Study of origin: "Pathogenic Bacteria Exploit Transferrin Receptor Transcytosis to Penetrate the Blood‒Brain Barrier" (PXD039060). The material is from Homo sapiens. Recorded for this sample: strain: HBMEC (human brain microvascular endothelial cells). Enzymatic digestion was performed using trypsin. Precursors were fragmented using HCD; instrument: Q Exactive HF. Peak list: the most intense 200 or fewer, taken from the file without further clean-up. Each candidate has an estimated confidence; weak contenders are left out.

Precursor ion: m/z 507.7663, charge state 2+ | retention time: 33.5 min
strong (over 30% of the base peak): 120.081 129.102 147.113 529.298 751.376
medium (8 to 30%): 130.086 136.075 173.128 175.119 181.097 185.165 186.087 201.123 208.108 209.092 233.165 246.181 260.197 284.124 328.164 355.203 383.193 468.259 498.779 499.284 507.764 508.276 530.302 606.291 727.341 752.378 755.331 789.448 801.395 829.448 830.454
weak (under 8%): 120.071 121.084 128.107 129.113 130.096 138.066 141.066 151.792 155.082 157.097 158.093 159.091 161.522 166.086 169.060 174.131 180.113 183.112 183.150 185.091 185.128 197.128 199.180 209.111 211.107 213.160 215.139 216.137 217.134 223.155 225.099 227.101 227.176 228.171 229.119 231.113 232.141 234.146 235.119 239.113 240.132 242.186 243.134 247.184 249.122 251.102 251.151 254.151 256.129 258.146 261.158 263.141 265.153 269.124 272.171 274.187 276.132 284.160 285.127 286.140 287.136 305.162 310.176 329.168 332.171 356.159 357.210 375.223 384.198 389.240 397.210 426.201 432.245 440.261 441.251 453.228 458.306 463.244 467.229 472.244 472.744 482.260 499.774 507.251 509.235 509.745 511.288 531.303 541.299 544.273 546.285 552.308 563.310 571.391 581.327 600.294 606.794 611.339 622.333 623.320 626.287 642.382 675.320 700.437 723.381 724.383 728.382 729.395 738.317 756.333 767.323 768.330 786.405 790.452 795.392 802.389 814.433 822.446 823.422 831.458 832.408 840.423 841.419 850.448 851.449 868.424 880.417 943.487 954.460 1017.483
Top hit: ANTFVAELK and a sodium ion in place of a proton (+21.982 Da), position not fixed by the fragments
Assignment confidence: 90%
Protein: Malate dehydrogenase, mitochondrial (MDH2, P40926)
Organism: Homo sapiens
Measured neutral mass: 1013.518 Da
Explained peaks:
147.11: y1
260.20: y2
482.26: y4
581.33: y5
829.45: y7
943.49: y8
472.24: y8(2+)
186.09: b2
287.14: b3
755.33: b7
868.42: b8
129.10: y1-H2O
130.09: y1-NH3
242.19: y2-H2O
563.31: y5-H2O
463.24: y8-H2O(2+)
169.06: b2-NH3
269.12: b3-H2O
738.32: b7-NH3
158.09: a2
727.34: a7
840.42: a8
507.76: prec(2+)
120.08: imm F
121.08: imm F 13C
472.74: y8(2+) 13C
756.33: b7 13C
830.45: y7 13C
831.46: y7 13C2
841.42: a8 13C